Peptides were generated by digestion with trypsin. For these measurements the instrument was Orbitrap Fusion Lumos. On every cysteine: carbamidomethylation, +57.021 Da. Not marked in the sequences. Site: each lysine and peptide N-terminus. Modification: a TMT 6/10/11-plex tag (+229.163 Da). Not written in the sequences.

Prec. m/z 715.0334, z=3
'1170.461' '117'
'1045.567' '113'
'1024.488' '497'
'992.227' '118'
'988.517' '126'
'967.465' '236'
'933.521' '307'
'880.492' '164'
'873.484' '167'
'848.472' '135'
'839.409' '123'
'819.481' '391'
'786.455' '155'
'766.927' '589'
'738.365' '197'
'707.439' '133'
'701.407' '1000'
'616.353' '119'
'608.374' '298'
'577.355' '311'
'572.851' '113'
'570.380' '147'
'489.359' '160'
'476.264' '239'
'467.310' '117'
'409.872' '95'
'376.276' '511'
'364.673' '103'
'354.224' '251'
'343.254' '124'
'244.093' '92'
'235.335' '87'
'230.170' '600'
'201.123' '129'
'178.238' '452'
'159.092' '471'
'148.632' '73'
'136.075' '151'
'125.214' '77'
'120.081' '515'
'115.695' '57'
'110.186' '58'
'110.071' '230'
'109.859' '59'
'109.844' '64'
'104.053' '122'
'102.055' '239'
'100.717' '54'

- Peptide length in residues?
  17 residues in total.

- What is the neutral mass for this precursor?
  It comes to 2142.078 Da, via (m/z − 1.00728) × 3.

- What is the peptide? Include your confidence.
  LFSIENWGGATFDVAMR
Certainty: 99%

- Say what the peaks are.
  476.264 is y4; 738.365 is y6; 839.409 is y7; 967.465 is y9; 1024.488 is y10; 343.254 is b1; 577.355 is b3; 819.481 is b5; 933.521 is b6; 102.055 is immonium E; 104.053 is immonium M; 120.081 is immonium F; 159.092 is immonium W; 230.170 is whole tag

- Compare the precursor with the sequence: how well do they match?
  The expected m/z is 715.0330, making the error +0.6 ppm.